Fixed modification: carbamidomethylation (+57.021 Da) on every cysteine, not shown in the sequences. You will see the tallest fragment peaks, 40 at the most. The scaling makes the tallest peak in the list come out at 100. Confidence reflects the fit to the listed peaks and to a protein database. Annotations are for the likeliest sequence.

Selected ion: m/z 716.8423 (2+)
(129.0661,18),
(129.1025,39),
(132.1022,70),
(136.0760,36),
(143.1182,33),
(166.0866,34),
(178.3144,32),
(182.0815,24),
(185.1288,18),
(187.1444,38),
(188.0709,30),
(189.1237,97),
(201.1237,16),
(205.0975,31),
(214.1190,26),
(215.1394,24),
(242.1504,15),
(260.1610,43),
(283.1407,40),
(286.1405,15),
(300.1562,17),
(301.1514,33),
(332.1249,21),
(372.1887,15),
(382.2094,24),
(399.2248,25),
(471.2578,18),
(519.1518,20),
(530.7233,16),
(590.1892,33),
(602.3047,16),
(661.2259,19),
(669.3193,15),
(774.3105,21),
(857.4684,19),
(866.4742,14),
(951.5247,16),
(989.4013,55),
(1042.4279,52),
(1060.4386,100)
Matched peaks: y1 +L = 132.1022; y2 +G = 189.1237; y3 +A = 260.1610; b2 +VN = 214.1190; b3 +S = 301.1514; b5 +VA = 471.2578; b10 = 989.4013; b11 +A = 1060.4386; y3-18 = 242.1504; b3-18 = 283.1407; b4-18 = 382.2094; b11-18 = 1042.4279; AG internal = 129.0661; AL internal = 185.1288; DAL internal = 300.1562; NSVA internal = 372.1887
Top hit: VNSVAGCADDALAGL
Confidence: confident
Mods: only the fixed ones
Elemental formula: C58H97N17O23S
Theoretical neutral mass: 1431.6664 Da
Protein: Triokinase/FMN cyclase (TKFC, Q3LXA3)
Location: 7-21
Protein's organism: Homo sapiens
Order taken from the database: V1-N2, V4-A5, G6-D10

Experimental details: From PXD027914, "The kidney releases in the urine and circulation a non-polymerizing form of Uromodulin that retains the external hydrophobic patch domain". The sample was sourced from Homo sapiens. Conditions of this sample: method: Orbitrap Fusion Lumos, chymotrypsin digest, EThcD. Cleaved with chymotrypsin. MS2 fragmentation method: HCD.